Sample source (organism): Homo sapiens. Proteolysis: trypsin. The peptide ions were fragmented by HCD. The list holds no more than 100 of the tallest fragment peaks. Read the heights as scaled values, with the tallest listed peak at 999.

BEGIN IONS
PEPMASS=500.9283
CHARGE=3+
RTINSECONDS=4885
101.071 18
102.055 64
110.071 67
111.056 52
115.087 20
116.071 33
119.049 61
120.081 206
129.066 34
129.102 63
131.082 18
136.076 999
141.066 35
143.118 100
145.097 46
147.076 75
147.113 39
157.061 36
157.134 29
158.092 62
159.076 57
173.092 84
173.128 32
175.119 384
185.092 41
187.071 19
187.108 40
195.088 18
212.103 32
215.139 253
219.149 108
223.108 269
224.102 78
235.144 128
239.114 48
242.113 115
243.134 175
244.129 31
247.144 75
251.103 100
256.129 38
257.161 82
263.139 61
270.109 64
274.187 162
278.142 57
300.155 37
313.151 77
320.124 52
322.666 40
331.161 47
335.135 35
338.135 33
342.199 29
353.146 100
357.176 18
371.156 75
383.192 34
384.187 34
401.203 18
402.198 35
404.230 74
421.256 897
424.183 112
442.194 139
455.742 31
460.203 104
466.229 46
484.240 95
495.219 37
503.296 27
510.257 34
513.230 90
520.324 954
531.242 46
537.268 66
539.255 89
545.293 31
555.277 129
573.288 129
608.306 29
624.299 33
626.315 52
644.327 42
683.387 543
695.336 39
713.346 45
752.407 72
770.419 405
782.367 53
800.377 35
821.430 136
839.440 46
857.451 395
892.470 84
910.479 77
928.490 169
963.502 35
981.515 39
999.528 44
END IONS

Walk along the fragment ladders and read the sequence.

Precursor m/z 500.9283 at 3+ works out to 1499.763 Da neutral mass.

We read the y series from the C-terminus, starting from water plus a proton (19.018):
y1 175.119: +156.101 = R
y2 274.187: +99.068 = V
y3 421.256: +147.069 = F
y4 520.324: +99.068 = V
y5 683.387: +163.063 = Y
y6 770.419: +87.032 = S
y7 857.451: +87.032 = S
y8 928.490: +71.039 = A
y9 999.528: +71.038 = A
What remains between the final y ion and the whole peptide (MH+)? 501.24 = an open gap

b ladder, read from the N-terminal end, beginning with a proton (1.007):
b2 243.134: +242.127 = a gap consistent with E + L/I, or K + N
b3 300.155: +57.021 = G
b4 401.203: +101.048 = T
b6 573.288: +172.085 = a gap consistent with A + T
b7 644.327: +71.039 = A

Joining the ladders at b 401.203 and y 999.528: 101.05 = T

These singly charged ions give only part of the sequence: [242.127 Da]GTTAASSYVFVR.

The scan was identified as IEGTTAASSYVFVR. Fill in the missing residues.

IE accounts for the 242.127 gap (calc. 242.127).
Its calculated mass is 1499.762 Da, and the precursor gives 1499.763.

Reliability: 99%
Identified fragments:
E immonium 102.055
F immonium 120.081
int GT-CO 131.082
Y immonium 136.076
int GT-H2O 141.066
int TA-CO 145.097
y1-NH3 158.092
int GT 159.076
int TA 173.092
y1 175.119
int EG 187.071
a2 215.139
int VF-CO 219.149
int SY-CO 223.108
int YV-CO 235.144
b2 243.134
int TAA 244.129
int VF 247.144
int SY 251.103
y2-NH3 257.161
int YV 263.139
y2 274.187
b3 300.155
int SSY-H2O 320.124
int GTTA 331.161
int SSY 338.135
y5++ 342.199
b4-H2O 383.192
b4 401.203
y3-NH3 404.230
y3 421.256
y8-H2O++ 455.742
b5-H2O 484.240
y4-NH3 503.296
y4 520.324
a6 545.293
b6-H2O 555.277
b6 573.288
b7-H2O 626.315
b7 644.327
y5 683.387
b8-H2O 713.346
y6-H2O 752.407
y6 770.419
b9-H2O 800.377
y7-H2O 839.440
y7 857.451
y8-H2O 910.479
y8 928.490
y9-H2O 981.515
y9 999.528